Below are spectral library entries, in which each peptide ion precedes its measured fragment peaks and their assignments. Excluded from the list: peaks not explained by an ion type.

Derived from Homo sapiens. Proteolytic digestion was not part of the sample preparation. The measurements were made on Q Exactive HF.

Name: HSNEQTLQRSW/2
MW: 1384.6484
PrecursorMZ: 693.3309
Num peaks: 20
110.0717 100 immonium H
197.1031 3 a_2
205.0972 2 y_1
225.0983 31 b_2
339.1408 2 b_3
448.2288 2 y_3
468.1831 3 b_4
576.2906 5 y_4
591.2822 3 b_10(2+)
596.2386 2 b_5
689.3729 10 y_5
790.4193 16 y_6
810.3781 2 b_7
918.4775 14 y_7
1047.5201 14 y_8
1144.5454 3 y_9-NH3
1161.5663 61 y_9
1230.5791 7 y_10-H2O
1248.5945 98 y_10
1385.6504 72 parent
Match confidence: very high

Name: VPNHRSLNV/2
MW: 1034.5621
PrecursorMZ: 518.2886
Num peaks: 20
72.0815 51 immonium V
86.0970 20 immonium L/I
110.0716 12 immonium H
118.0863 3 y_1
169.1336 6 a_2
173.1284 4 int. SL-CO
197.1283 4 b_2
201.1236 3 int. SL
212.1029 8 int. PN
215.1030 3 y_2-NH3
232.1290 4 y_2
459.7489 5 b_8(2+)
588.3467 8 y_5
705.3831 10 int. PNHRSL
725.4044 24 y_6
822.4214 3 y_7-NH3
839.4472 33 y_7
901.4626 4 b_8-NH3
919.4764 35 y_8-NH3
936.5010 100 y_8
Match confidence: very high